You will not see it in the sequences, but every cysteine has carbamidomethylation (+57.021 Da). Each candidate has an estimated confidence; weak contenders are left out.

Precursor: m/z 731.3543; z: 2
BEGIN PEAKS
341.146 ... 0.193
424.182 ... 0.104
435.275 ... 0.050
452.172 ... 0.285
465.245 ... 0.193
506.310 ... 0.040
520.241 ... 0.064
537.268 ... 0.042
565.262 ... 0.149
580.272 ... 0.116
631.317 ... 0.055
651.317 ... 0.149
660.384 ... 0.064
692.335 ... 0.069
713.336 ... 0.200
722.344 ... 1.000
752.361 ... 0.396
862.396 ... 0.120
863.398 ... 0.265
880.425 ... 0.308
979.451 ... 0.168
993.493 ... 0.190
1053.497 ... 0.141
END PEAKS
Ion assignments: 341.146: b3; 452.172: b4-NH3; 465.245: y4; 565.262: b5-NH3; 580.272: y5; 651.317: y6; 692.335: b6-H2O; 722.344: precursor-H2O++; 752.361: y7; 862.396: y8-H2O; 863.398: y8-NH3; 880.425: y8; 979.451: b9-H2O; 993.493: y9
Candidates:
1. QPDQLQTADGW(+3.99)AK	85%
PTMs: oxidation to kynurenine on W11 | Molecular formula: C62H96N18O23 | Monoisotopic mass: 1460.6896 Da | Error: +3.1 ppm | Cleavages seen: 7 of 12

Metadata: Sample species: Arabidopsis thaliana. Sample conditions: strain: Col-0; time: 2.5 weeks growth; medium: soil, 16 hour photoperiod. Digestion: trypsin. Instrument | Q Exactive.